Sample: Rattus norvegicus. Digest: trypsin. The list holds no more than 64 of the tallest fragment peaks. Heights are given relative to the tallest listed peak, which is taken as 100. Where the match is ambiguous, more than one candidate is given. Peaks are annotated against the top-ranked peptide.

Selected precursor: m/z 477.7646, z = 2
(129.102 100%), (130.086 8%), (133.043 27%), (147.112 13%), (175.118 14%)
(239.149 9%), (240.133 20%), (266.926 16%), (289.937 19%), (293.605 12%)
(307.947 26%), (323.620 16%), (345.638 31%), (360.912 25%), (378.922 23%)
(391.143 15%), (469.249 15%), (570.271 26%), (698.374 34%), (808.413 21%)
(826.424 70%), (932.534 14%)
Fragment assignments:
147.112: y1
698.374: y6
826.424: y7
808.413: b7
129.102: y1-H2O
130.086: y1-NH3
239.149: b2-H2O
240.133: b2-NH3
469.249: precursor-NH3 2+
ID: KQVLTSEK with a sodium ion in place of a proton (+21.982 Da) (unlocalised) - 0.40